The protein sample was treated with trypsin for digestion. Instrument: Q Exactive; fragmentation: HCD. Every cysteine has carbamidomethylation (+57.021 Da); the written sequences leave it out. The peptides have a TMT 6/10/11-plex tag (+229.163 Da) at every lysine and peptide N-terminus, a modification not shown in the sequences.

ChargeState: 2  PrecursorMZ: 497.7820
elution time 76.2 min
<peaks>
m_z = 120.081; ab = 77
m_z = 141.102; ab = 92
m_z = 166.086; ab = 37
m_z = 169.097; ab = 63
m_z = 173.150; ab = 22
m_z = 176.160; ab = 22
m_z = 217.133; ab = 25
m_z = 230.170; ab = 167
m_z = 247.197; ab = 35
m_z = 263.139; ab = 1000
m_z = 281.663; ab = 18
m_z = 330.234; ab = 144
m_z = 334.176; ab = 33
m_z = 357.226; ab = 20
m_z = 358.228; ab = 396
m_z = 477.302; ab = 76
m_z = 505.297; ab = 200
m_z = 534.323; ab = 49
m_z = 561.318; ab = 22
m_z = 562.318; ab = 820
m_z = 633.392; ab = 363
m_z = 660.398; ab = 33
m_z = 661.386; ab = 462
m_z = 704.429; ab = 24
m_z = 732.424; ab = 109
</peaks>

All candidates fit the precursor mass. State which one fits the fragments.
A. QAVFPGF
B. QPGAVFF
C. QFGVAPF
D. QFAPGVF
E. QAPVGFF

C
Matched b and y ions by option: 2 for A, 2 for B, 8 for C, 3 for D and 2 for E.

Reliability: very strong, 99%
Assigned peaks:
y1	166.086
y2	263.139
y3	334.176
b1	358.228
b2	505.297
b3	562.318
b4	661.386
b5	732.424
a1	330.234
a2	477.302
a3	534.323
a4	633.392
a5	704.429
internal AP-CO	141.102
internal AP	169.097
immonium F	120.081
tag ion	230.170